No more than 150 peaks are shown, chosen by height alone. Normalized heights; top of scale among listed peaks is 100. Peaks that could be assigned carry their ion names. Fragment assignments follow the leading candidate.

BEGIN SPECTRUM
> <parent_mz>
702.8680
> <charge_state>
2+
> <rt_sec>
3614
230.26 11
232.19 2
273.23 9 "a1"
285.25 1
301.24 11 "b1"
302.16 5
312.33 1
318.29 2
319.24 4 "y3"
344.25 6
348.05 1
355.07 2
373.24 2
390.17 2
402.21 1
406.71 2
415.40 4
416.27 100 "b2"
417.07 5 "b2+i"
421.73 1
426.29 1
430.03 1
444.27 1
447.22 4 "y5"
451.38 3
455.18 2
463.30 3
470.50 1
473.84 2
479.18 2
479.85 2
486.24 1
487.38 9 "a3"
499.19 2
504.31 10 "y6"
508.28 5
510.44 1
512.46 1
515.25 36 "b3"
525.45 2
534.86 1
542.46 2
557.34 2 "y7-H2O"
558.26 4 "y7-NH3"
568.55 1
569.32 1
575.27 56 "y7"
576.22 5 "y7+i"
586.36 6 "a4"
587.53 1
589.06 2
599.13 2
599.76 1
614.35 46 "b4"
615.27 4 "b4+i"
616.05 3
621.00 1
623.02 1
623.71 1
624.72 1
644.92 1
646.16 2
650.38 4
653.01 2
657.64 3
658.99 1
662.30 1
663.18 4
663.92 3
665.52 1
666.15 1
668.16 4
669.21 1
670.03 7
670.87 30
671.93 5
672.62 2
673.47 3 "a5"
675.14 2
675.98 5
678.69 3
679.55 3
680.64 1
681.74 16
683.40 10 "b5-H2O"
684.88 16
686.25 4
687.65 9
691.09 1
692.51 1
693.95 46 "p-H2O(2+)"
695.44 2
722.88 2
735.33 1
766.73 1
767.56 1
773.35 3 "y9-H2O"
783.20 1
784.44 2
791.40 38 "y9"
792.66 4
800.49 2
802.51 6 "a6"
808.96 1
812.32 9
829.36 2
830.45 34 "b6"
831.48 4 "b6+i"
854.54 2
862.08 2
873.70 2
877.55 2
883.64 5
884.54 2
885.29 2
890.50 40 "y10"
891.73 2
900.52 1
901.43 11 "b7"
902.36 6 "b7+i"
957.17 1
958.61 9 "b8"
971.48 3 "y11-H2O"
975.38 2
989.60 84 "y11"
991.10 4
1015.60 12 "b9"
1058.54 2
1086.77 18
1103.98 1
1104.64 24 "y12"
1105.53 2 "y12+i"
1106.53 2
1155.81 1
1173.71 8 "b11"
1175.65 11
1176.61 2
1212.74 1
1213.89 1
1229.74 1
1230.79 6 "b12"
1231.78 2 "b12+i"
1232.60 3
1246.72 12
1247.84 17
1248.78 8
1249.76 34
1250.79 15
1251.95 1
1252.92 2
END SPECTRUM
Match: [TMT6plex]-ADVVSEAGGASGR
Match confidence: high, 99%
Precursor mass error: +0.5 ppm
Protein: Serine/threonine-protein kinase TOR (PAPYR_2437, A0ABQ8USE4)
Organism: Paratrimastix pyriformis
Neutral mass: 1403.721 Da

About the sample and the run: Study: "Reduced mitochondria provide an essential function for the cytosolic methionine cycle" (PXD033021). Species of origin: Paratrimastix pyriformis. Conditions of this sample: material: cells; tmt channels: differential centrifugation subcellular fractions (LOPIT). Digested with trypsin. Acquired on Orbitrap Fusion with CID. Fragment m/z values are accurate only to about 0.5.